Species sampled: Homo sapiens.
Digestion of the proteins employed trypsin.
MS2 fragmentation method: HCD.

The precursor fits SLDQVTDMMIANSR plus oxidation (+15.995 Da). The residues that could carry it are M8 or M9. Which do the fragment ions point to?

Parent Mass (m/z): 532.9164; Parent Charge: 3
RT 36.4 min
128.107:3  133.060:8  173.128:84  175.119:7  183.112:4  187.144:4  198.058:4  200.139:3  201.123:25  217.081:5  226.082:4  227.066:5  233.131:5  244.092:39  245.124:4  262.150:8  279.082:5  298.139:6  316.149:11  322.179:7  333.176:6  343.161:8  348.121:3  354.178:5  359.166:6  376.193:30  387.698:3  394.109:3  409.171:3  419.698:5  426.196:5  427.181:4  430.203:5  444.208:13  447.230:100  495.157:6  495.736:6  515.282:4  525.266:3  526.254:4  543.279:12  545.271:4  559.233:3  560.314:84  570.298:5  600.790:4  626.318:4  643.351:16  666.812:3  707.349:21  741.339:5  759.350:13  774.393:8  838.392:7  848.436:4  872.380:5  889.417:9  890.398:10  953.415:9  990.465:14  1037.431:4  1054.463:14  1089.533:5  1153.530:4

The modification must be on M9, not on M8, to fit y6++ at 354.178, y6 at 707.349 and b8 at 890.398. The modified residue is M9: SLDQVTDMM(+15.99)IANSR.

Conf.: near certain
Matched peaks:
175.119: y1 +R
262.150: y2 +S
376.193: y3 +N
447.230: y4 +A
560.314: y5 +I
707.349: y6 +M(+15.99)
354.178: y6++
838.392: y7 +M
419.698: y7++
953.415: y8 +D
1054.463: y9 +T
1153.530: y10 +V
201.123: b2 +SL
316.149: b3 +D
444.208: b4 +Q
543.279: b5 +V
759.350: b7 +TD
890.398: b8 +M
1037.431: b9 +M(+15.99)
245.124: y2-NH3
359.166: y3-NH3
430.203: y4-NH3
643.351: y6-CH4SO
322.179: y6-CH4SO++
774.393: y7-CH4SO
387.698: y7-CH4SO++
889.417: y8-CH4SO
990.465: y9-CH4SO
1089.533: y10-CH4SO
183.112: b2-H2O
298.139: b3-H2O
426.196: b4-H2O
427.181: b4-NH3
525.266: b5-H2O
526.254: b5-NH3
626.318: b6-H2O
741.339: b7-H2O
872.380: b8-H2O
173.128: a2
515.282: a5
217.081: internal-TD
244.092: internal-DQ
279.082: internal-MM(+15.99)
343.161: internal-DQV
348.121: internal-TDM
394.109: internal-DMM(+15.99)
495.157: internal-TDMM(+15.99)